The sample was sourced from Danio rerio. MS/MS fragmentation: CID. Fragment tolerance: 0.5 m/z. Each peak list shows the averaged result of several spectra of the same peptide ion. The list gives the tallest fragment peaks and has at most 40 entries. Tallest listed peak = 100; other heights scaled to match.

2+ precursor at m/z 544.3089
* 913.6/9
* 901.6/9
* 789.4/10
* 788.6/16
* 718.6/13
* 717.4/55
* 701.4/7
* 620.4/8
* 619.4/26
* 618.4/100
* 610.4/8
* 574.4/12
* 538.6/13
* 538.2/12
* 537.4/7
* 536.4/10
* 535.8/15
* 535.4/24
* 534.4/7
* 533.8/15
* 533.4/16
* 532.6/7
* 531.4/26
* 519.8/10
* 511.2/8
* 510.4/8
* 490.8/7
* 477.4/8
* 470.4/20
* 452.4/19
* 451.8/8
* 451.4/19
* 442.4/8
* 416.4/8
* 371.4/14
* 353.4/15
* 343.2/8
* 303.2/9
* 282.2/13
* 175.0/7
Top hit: VSLAVSDLQR, secure, 99%
Formula: C46H82N14O16 | Cleavages seen: 8 of 9
Fragment matches: 618.4 y5, 717.4 y6, 531.4 y4, 619.4 y5 iso1, 535.4 p-H2O^2+, 470.4 b5, 452.4 b5-H2O, 451.4 y8^2+, 788.6 y7, 353.4 b4-H2O, 371.4 b4, 718.6 y6 iso1, 282.2 b3-H2O, 789.4 y7 iso1, 303.2 y2, 913.6 b9, 901.6 y8, 416.4 y3, 442.4 a5 or y8-H2O^2+, 532.6 y4 iso1